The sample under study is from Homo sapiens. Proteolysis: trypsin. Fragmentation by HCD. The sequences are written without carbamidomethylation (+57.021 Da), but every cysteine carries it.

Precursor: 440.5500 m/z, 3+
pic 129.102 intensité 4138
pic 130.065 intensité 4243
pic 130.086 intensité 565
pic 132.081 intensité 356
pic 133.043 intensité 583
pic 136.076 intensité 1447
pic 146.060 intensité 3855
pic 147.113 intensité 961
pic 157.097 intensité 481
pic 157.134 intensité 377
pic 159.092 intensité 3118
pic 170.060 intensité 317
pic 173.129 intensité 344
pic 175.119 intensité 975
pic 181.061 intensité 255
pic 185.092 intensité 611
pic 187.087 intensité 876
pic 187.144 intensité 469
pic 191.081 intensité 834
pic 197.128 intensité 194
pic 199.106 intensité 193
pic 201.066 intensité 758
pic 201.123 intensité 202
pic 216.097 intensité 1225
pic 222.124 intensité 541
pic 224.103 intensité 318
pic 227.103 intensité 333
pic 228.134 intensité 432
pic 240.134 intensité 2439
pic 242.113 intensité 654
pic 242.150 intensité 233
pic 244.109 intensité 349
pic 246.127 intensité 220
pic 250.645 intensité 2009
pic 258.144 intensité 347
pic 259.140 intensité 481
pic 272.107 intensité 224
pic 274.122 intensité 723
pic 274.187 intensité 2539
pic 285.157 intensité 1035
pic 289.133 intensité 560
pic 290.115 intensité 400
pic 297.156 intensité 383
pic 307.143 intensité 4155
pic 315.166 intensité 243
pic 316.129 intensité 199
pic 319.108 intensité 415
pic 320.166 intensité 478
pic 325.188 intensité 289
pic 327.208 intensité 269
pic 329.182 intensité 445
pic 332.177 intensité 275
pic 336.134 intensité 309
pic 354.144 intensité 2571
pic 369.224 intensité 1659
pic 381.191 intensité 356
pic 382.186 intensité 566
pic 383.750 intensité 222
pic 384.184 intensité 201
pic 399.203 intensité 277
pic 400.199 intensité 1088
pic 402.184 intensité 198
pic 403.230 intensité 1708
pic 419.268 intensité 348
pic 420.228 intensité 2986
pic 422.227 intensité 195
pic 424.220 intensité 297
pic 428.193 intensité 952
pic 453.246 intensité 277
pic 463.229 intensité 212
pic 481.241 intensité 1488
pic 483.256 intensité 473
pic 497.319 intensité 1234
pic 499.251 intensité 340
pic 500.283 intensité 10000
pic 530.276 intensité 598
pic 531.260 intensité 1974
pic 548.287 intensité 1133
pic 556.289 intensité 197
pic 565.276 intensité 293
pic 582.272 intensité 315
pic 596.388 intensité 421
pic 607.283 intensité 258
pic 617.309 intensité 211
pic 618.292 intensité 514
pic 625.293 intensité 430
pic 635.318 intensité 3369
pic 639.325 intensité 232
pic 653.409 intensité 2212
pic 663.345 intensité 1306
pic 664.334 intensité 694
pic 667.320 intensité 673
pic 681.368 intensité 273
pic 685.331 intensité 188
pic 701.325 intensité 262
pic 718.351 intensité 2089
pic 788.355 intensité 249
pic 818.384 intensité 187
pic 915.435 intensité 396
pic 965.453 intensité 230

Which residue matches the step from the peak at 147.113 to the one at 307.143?
The peaks are 160.030 apart, matching cysteine (C) with carbamidomethylation with residue mass 160.031.

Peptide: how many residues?
The peptide is 11 residues long.

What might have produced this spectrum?
#1 EKPSGWSQICK (90%)

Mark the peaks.
y(1)-H2O 129.10; y(1)-NH3 130.09; immonium C(cam) 133.04; y(1) 147.11; immonium W 159.09; internal PSG-H2O 224.10; b(2)-H2O 240.13; internal PSG 242.11; b(2) 258.14; y(2)-H2O 289.13; y(2)-NH3 290.12; y(2) 307.14; internal SQI 329.18; internal QIC 402.18; y(3) 420.23; b(4)-H2O 424.22; internal PSGW 428.19; b(5)-H2O 481.24; b(5) 499.25; y(4)-H2O 530.28; y(4)-NH3 531.26; y(4) 548.29; y(5)-H2O 617.31; y(5)-NH3 618.29; y(5) 635.32; b(6)-H2O 667.32; b(6) 685.33; y(8) 965.45

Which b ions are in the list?
b2, b5 and b6.

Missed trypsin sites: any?
No missed cleavages.

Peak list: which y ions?
y1, y2, y3, y4, y5 and y8.

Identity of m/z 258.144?
m/z 258.144 is b(2): the first 2 residues (EK), charge 1+.